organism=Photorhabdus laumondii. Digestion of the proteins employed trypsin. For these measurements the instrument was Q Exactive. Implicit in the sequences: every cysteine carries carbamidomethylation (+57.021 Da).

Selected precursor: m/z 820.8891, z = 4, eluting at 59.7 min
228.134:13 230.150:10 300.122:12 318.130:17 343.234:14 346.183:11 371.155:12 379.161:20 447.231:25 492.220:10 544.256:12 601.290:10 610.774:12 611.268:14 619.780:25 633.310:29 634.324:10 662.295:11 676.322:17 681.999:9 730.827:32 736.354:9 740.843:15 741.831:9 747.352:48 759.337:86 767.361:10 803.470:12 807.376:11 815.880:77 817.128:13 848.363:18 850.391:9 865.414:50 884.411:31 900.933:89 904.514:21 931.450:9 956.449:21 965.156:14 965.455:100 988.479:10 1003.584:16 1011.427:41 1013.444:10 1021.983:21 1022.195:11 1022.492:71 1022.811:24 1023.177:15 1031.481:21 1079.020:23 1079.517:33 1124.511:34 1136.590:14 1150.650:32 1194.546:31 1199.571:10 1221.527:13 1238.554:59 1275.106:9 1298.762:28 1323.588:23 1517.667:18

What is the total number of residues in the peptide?
The peptide is 28 residues long.

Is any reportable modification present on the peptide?
Modifications to report: none.

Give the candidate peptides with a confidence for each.
SETATDKDYLNIEAVIGHEYFHNWTGNR - near certain

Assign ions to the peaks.
346.183 y3, 447.231 y4, 633.310 y5, 747.352 y6, 884.411 y7, 1031.481 y8, 1194.546 y9, 1323.588 y10, 662.295 y10++, 730.827 y11++, 1517.667 y12, 759.337 y12++, 815.880 y13++, 544.256 y13+++, 865.414 y14++, 900.933 y15++, 965.455 y16++, 1079.020 y18++, 988.479 y25+++, 318.130 b3, 848.363 b8, 1011.427 b9, 1124.511 b10, 1238.554 b11, 619.780 b11++, 676.322 b12++, 740.843 b13++, 956.449 y16-H2O++, 300.122 b3-H2O, 371.155 b4-H2O, 1221.527 b11-NH3, 610.774 b11-H2O++, 611.268 b11-NH3++, 767.361 b14-H2O++, 228.134 int. LN, 634.324 y5 isotope, 1079.517 y18++ isotope
Probably co-isolated: TNYIFVTGGVVSSLGK, charge 2, m/z 821.44; its peaks: 379.161 b3, 803.470 y9, 904.514 y10, 1003.584 y11, 1150.650 y12